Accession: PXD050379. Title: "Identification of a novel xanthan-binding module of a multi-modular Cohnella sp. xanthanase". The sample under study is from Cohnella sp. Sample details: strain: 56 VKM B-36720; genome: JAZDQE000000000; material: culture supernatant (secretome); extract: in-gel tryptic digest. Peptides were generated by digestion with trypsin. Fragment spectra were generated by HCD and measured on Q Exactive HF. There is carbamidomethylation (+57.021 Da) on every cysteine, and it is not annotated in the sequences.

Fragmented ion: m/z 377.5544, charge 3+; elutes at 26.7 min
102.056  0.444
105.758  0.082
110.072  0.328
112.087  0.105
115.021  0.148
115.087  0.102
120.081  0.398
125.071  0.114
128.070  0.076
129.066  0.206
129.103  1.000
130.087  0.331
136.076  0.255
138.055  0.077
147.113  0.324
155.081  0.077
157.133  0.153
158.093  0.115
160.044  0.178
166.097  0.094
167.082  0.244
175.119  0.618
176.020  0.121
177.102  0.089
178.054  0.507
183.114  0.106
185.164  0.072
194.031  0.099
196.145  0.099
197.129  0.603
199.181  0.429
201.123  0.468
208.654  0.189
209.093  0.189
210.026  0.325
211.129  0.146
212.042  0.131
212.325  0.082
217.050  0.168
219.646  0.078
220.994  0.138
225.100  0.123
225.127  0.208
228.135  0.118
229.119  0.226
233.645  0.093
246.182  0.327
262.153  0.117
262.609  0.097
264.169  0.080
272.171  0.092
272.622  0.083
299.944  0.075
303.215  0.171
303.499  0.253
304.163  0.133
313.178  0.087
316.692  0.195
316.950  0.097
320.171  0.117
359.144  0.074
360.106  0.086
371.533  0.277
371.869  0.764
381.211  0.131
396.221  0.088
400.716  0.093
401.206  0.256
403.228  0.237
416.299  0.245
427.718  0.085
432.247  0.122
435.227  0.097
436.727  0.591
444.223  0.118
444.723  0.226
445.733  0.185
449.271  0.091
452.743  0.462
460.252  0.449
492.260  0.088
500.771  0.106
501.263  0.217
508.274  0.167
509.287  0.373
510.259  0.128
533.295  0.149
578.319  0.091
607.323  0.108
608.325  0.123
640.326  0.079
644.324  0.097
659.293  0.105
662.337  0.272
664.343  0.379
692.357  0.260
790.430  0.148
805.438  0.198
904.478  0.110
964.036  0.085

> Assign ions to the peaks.
147.113 is y1 +K, 246.182 is y2 +V, 432.247 is y4 +GE, 533.295 is y5 +T, 662.337 is y6 +E, 790.430 is y7 +K, 904.478 is y8 +N, 452.743 is y8^2+, 509.287 is y9^2+ +L, 129.103 is y1-H2O, 130.087 is y1-NH3, 644.324 is y6-H2O, 444.223 is y8-NH3^2+, 500.771 is y9-NH3^2+, 199.181 is a2, 102.056 is E immonium

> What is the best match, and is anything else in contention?
LLNKETGEVK
ID confidence: confident

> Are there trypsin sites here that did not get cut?
1: after K4.